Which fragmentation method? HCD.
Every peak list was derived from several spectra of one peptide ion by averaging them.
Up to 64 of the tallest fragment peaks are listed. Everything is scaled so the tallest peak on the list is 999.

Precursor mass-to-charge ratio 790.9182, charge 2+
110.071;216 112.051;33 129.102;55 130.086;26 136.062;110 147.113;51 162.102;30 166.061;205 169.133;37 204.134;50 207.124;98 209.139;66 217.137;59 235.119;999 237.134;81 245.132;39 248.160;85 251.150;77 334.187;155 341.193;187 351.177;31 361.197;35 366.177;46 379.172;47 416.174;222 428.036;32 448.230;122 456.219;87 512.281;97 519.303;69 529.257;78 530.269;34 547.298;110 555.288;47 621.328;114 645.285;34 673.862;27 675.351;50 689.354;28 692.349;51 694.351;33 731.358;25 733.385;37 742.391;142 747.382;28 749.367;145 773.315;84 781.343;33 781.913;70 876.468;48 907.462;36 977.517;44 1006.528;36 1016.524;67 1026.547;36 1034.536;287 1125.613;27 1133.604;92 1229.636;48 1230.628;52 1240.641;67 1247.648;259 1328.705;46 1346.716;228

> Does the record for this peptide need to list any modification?
Yes, this peptide has methylation on I8.

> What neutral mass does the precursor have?
1579.822 Da, found by subtracting 1.00728 from the m/z and multiplying the difference by 2.

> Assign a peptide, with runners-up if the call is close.
PHVNVGTI[Methyl]GHVDHGK
Estimated probability: 99%

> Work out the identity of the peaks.
ion	m/z
b_2	235.119
y_10	1034.536
y_12	1247.648
y_13	1346.716
immonium H	110.071
y_3	341.193
b_3	334.187
y_7	749.367
y_14++	742.391
b_4	448.230
b_5	547.298
a_2	207.124
y_11	1133.604
y_4	456.219
int. HV	237.134
precursor-H2O++	781.913
a_5	519.303
y_10-H2O	1016.524
b_12	1240.641
int. HV-CO	209.139
y_1-H2O	129.102
y_12-NH3	1230.628
y_1	147.113
y_6	692.349
y_2	204.134
y_8	876.468
y_12-H2O	1229.636
y_5	555.288
y_13-H2O	1328.705
y_9	977.517
y_14-H2O++	733.385
b_10	1026.547
b_5-NH3	530.269
int. HVN	351.177
b_13++	689.354
y_13++	673.862
b_11	1125.613
y_1-NH3	130.086
y_7-H2O	731.358

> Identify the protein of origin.
Elongation factor Tu 2 (tufB, P0CE48), residues 11 to 25 (shared; other genes: 1).

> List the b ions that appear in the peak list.
b2, b3, b4, b5, b10, b11, b12 and b13.